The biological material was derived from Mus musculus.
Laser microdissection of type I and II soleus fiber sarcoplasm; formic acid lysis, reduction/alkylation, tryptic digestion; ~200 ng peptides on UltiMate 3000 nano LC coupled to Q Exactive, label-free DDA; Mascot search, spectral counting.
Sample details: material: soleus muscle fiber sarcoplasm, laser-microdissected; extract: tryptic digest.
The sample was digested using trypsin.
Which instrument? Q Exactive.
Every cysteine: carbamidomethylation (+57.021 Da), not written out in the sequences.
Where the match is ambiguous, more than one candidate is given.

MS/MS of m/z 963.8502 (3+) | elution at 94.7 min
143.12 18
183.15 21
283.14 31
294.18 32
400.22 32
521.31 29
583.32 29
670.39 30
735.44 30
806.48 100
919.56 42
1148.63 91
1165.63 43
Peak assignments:
m/z 294.18: y2+ +FK
m/z 521.31: y4+ +NI
m/z 735.44: y6+ +TL
m/z 806.48: y7+ +A
m/z 919.56: y8+ +I
m/z 1148.63: y10+ +DN
m/z 1165.63: b11+
m/z 583.32: b11++
m/z 283.14: b3-H2O+
m/z 400.22: internal NIAT
Match: DGKPLKDSPNIQTSFLDNIATLNIFK
Confidence: 0.90
Modifications: none
Chemical formula: C130H209N33O41
Error: +0.1 ppm
Intensity explained: 87%
Backbone bonds with an ion: 7 of 25
Protein match: Titin (Ttn, A2ASS6)
Species: Mus musculus
Stretches of unproven order: D1-I11, Q12-L16, D17-N18, T21-L22, N23-I24, F25-K26